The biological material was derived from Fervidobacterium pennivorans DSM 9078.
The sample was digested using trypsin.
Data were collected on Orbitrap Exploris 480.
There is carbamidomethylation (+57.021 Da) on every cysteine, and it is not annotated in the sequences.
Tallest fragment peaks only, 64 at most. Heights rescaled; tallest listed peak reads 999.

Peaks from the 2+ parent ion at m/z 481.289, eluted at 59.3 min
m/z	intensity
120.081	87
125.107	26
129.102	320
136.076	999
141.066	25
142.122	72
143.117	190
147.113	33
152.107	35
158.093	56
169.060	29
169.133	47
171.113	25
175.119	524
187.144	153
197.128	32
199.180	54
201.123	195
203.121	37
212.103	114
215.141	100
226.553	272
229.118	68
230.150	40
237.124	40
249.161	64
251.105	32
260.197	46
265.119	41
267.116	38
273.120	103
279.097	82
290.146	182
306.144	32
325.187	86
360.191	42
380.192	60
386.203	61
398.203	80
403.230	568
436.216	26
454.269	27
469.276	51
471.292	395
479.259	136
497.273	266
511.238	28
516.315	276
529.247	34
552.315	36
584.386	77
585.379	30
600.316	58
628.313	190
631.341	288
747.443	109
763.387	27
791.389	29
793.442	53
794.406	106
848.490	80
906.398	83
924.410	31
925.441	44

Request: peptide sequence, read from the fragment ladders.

In neutral form, the 2+ precursor at m/z 481.289 has a mass of 960.563 Da.

In the y series, reading runs from the C-terminus and begins at water plus a proton (19.018):
y1 147.113: +128.095 = K
y2 260.197: +113.084 = L/I
y4 471.292: +211.095 = possibly N + P (order not shown)
y5 584.386: +113.094 = L/I
y6 747.443: +163.057 = Y
y7 848.490: +101.047 = T
MH+ - last y ion: 113.08 = L/I

That gives LTYL[211.095 Da]LK; these steps do not settle the rest. L stands for leucine or isoleucine, which have the same mass.

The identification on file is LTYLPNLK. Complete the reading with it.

PN weighs 211.096, for the gap of 211.095.
The whole peptide comes to 960.564 Da, against 960.563 measured.

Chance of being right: 99%
Peak assignments: 129.10 (y1-H2O) | 136.08 (immonium Y) | 147.11 (y1) | 187.14 (a2) | 197.13 (b2-H2O) | 215.14 (b2) | 260.20 (y2) | 325.19 (internal LPN) | 360.19 (b3-H2O) | 454.27 (y4-NH3) | 471.29 (y4) | 584.39 (y5) | 747.44 (y6) | 848.49 (y7)
Probable co-eluting peptide: EGTKVMYDILDR (3+, m/z 480.58): 175.12 (y1) | 290.15 (y2) | 403.23 (y3) | 516.32 (y4) | 631.34 (y5) | 794.41 (y6)